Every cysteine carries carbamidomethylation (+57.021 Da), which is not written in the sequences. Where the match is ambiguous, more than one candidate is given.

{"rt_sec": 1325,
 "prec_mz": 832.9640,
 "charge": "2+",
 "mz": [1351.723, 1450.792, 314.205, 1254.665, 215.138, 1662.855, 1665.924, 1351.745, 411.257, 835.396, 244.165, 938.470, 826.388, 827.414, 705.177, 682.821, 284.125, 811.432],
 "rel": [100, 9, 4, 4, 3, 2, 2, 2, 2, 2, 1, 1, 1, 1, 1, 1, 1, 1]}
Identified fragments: {"y2 +PK": 244.17, "y12": 1254.67, "y13 +P": 1351.72, "y14 +V": 1450.79, "b2 +TI": 215.14, "b3 +V": 314.21, "b4 +P": 411.26}
Ranked matches:
* TIVPPADVDVIMVAPK (0.90)
Chemical formula: C76H129N17O22S
Share of listed intensity explained: 89%
Backbone bonds with an ion: 4 of 15
Source protein: Ketol-acid reductoisomerase (NADP(+)) (ilvC, B2URB8)
Taxon: Akkermansia muciniphila
Precursor neutral mass: 1663.913 Da
Order taken from the database: T1-I2, P5-A14, P15-K16

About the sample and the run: The sample was taken from Akkermansia muciniphila ATCC BAA-835. Sample details: strain: ATCC BAA-835; treatment: monoculture; medium: BHI base medium; material: cell pellet; time: 24 h. Proteolysis: trypsin. Instrument used: timsTOF Pro.